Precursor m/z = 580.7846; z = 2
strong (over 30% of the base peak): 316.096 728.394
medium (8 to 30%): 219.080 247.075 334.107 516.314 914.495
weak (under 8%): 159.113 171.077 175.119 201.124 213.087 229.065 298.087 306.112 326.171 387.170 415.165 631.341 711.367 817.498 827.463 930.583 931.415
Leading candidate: DMSVPDLIDR (firm, 99%)
PTMs: none | Formula: C48H81N13O18S | Calculated mass: 1159.5543 Da | Precursor error: +0.3 ppm | Intensity explained: 93% | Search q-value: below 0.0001 | Source protein: Uncharacterized protein LOC113495662 isoform X1 (LOC113495662, A0A7E5VPU9) | Protein positions: 142-151 | Observed mass: 1159.555 Da
Explained peaks: 175.119 (y1); 213.087 (internal-PD); 219.080 (a2); 229.065 (b2-18); 247.075 (b2); 306.112 (a3); 316.096 (b3-18); 326.171 (internal-PDL); 334.107 (b3); 415.165 (b4-18); 516.314 (y4); 631.341 (y5); 711.367 (y6-17); 728.394 (y6); 827.463 (y7); 914.495 (y8)

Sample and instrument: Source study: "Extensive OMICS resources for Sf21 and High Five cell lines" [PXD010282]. The study covers Spodoptera frugiperda and Trichoplusia ni. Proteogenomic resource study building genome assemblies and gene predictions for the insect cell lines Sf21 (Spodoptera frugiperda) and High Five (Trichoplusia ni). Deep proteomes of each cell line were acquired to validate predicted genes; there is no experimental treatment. Proteolysis was carried out with trypsin. The software merged each recognised isotope cluster into one peak at charge 1.